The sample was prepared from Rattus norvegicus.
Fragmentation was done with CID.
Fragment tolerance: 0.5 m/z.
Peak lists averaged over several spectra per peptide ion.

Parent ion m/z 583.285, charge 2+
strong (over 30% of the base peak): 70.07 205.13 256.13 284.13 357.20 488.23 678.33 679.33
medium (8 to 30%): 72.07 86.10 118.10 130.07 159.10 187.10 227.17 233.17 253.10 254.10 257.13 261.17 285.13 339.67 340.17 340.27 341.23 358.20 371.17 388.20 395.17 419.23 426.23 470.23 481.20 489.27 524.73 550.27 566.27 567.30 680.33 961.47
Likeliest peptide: HDPSLQPWSV (confidence 99%)
Calculated monoisotopic mass: 1164.5564 Da; Share of listed intensity explained: 59%; Cleavages seen: 6 of 9; Protein match: Carbonic anhydrase 3 (Ca3, P14141); Location: 40-49
Ions assigned:
b(6) 678.33
y(4) 488.23
y(2) 205.13
imm(P) 70.07
b(6) isotope 679.33
b(2) 253.10
b(5) 550.27
b(7) 2+ 388.20
y(4) isotope 489.27
y(1) 118.10
imm(W) 159.10
imm(L/I) 86.10
b(8) 961.47
imm(V) 72.07
y(2)-H2O 187.10
b(8) 2+ 481.20
b(6) 2+ 339.67
b(9) 2+ 524.73
y(4)-H2O 470.23
b(4)-H2O 419.23